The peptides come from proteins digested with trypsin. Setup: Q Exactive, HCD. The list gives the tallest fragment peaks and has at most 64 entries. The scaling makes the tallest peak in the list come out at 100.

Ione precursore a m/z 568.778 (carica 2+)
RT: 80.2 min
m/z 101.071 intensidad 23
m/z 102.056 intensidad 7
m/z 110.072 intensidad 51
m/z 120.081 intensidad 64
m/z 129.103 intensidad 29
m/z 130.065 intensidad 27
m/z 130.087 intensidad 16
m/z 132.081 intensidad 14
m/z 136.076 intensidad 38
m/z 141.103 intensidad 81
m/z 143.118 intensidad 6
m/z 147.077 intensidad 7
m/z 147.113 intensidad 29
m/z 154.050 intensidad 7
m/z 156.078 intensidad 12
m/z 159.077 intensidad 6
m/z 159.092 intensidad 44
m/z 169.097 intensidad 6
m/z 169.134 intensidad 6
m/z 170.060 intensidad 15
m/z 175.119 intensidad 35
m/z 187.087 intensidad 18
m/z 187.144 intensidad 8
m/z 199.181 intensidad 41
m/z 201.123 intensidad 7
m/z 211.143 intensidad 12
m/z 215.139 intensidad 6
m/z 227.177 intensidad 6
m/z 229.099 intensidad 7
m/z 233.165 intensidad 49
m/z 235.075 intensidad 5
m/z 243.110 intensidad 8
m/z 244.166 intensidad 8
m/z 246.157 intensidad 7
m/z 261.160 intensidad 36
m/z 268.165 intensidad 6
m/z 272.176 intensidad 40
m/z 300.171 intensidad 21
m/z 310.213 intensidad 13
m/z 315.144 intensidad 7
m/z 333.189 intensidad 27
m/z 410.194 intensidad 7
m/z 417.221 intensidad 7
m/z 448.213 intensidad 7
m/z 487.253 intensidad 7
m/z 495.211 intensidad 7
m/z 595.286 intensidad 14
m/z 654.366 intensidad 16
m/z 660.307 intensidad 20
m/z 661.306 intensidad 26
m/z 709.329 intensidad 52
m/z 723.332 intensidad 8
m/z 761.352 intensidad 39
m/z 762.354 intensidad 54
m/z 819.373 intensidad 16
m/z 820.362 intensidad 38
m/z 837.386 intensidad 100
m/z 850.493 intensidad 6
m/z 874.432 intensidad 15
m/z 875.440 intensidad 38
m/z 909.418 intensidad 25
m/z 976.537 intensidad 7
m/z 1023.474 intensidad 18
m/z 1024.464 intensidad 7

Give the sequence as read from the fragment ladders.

The precursor appears at m/z 568.778 with charge 2+; its neutral mass is 1135.541 Da.

We read the y series from the C-terminus, starting from water plus a proton (19.018):
y1 175.119: +156.101 = R
y2 246.157: +71.038 = A
y3 333.189: +87.032 = S
y4 448.213: +115.024 = D
y5 595.286: +147.073 = F
y6 709.329: +114.043 = N
y7 837.386: +128.057 = Q
y8 1023.474: +186.088 = W
End of the y ladder to MH+: 113.07 = L/I

IWQNFDSAR is the matched peptide, and its calculated mass is 1135.541 Da. The steps do not tell L from I, so the letters chosen there are not shown by the ladders.

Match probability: 99%
What each peak is: 175.119 = y1 +R, 246.157 = y2 +A, 333.189 = y3 +S, 448.213 = y4 +D, 595.286 = y5 +F, 709.329 = y6 +N, 837.386 = y7 +Q, 1023.474 = y8 +W, 300.171 = b2 +IW, 819.373 = y7-H2O, 820.362 = y7-NH3, 410.194 = y7-H2O^2+, 272.176 = a2, 101.071 = imm. Q, 120.081 = imm. F, 159.092 = imm. W